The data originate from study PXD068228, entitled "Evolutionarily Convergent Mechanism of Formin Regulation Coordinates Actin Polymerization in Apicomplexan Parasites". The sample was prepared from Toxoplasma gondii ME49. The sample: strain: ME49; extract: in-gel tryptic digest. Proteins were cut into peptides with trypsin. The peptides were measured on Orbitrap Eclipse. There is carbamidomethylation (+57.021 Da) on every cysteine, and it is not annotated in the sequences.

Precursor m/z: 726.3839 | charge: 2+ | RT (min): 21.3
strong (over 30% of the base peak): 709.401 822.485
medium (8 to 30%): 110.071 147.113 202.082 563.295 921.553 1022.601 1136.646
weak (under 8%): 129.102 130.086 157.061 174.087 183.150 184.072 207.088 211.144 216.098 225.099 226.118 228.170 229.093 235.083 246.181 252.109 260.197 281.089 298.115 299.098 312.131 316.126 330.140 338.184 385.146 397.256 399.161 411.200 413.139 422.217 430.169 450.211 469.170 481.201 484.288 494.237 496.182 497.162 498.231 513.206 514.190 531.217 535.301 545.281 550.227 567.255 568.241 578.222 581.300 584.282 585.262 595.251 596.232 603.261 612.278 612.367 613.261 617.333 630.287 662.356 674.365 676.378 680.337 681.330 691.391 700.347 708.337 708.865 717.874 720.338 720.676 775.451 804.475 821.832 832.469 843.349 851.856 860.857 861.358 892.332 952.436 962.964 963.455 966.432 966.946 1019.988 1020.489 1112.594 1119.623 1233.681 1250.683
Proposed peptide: NSNNTVIPQSHLK
Posterior probability: 99%
Other possibilities: none found
Error: +0.3 ppm
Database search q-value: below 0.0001
Species: Toxoplasma gondii
Observed mass: 1450.753 Da
Fragment ions:
H immonium 110.07
y1-18 129.10
y1-17 130.09
y1 147.11
a2 174.09
int. IP-28 183.15
b2-18 184.07
b2 202.08
int. SH-18 207.09
int. IP 211.14
int. NT 216.10
int. SH 225.10
int. PQ 226.12
int. NN 229.09
y2 260.20
b3-18 298.12
b3-17 299.10
int. NNT-18 312.13
b3 316.13
int. NNT 330.14
int. SHL 338.18
y3 397.26
b4-17 413.14
b4 430.17
int. PQSH 450.21
y4 484.29
b5-18 513.21
b5-17 514.19
b5 531.22
int. PQSHL 563.30
b6-18 612.28
b6-17 613.26
y11-17^2 617.33
b6 630.29
y6-18 691.39
y6 709.40
precursor-17^2 717.87
y7-18 804.48
y7 822.49
y8 921.55
y9 1022.60
y10-17 1119.62
y10 1136.65
y11 1250.68